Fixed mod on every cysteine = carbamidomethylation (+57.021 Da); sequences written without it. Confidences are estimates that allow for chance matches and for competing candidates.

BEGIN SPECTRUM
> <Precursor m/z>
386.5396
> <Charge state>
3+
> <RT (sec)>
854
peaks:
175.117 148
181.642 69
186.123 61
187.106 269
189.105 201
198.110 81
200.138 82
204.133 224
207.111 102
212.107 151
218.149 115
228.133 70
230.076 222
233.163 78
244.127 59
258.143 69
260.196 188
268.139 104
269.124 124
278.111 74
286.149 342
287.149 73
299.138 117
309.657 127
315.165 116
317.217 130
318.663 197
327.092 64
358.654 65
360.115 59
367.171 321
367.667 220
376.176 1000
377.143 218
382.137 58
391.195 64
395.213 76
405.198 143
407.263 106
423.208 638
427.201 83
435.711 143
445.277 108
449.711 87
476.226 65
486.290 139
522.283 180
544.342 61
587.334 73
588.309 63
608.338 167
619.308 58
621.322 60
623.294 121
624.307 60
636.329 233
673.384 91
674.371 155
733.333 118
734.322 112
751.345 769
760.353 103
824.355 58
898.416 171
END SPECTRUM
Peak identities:
y3 2+ 204.133
b3 2+ 212.107
ND internal 230.076
y2 260.196
b2-H2O 268.139
b2-NH3 269.124
b2 286.149
b5-H2O 2+ 309.657
b5 2+ 318.663
b6-H2O 2+ 367.171
b6 2+ 376.176
NDF internal 377.143
a3 395.213
b3-H2O 405.198
y3 407.263
b3 423.208
b7 2+ 449.711
y5-NH3 619.308
b6-H2O 733.333
b6-NH3 734.322
b6 751.345
b7 898.416
Top candidate: ERHVNDFLK (firm)
Mods: none | Molecular formula: C51H80N16O15 | Precursor mass error: -1.7 ppm | Matched intensity: 56% | Taxon: Saccharomyces cerevisiae | Order taken from the database: E1-R2, V4-N5, L8-K9

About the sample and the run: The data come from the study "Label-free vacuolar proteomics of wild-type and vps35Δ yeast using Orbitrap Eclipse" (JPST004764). The origin of the sample is Saccharomyces cerevisiae. The sample: strain: BY4741; material: isolated vacuoles; genotype: vps35 deletion; time: stationary phase. Digestion: trypsin. The measurements used Orbitrap Eclipse as the mass spectrometer and HCD for fragmentation.